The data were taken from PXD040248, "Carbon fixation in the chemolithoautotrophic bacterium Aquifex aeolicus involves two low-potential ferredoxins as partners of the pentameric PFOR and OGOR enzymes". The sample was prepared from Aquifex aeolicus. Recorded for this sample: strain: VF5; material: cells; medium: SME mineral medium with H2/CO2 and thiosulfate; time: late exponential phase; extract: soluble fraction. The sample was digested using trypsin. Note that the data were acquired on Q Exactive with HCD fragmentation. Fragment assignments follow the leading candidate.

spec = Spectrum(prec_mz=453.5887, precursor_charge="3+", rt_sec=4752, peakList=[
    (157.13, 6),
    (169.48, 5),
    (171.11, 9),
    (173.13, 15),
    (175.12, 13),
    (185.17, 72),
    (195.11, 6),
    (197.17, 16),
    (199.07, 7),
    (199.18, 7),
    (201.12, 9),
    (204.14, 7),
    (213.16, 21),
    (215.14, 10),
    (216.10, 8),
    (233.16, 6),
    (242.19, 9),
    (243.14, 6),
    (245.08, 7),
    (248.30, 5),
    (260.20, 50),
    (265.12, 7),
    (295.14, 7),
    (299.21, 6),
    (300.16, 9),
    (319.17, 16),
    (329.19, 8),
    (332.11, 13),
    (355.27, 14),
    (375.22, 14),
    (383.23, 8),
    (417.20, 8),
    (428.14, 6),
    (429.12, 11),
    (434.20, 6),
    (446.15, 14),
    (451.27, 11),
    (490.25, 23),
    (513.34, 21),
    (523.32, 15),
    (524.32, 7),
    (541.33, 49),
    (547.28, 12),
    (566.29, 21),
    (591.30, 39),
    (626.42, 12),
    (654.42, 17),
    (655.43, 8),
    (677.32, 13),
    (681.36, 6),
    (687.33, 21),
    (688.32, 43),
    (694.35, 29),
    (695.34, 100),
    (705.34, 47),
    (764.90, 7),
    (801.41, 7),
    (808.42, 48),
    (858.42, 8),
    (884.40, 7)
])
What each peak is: y2 +LK 260.20, y3 +D 375.22, y4 +D 490.25, y5 +T 591.30, y6 +N 705.34, b2 +KI 242.19, b3 +L 355.27, b5 +EG 541.33, b6 +L 654.42, y6-H2O 687.33, y6-NH3 688.32, y8-NH3 858.42, b5-H2O 523.32, a5 513.34, a6 626.42, int LEG 300.16, int TDD 332.11, int NTDD 446.15
Proposed peptides:
- KILEGLNTDDLK | secure, 99%
Modifications: none | Calculated monoisotopic mass: 1357.7453 Da | Mass error: -0.8 ppm | Cleavages seen: 8 of 11 | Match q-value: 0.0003 | Protein match: Phosphoenolpyruvate synthase (ppsA, O67899) | Position in protein: 71-82 | Observed mass: 1357.744 Da
Probable co-eluting peptide: VLEDYLR (2+, m/z 454.25): y1 175.12, b2 213.16, y3 451.27, y4 566.29, y5 695.34, y6 808.42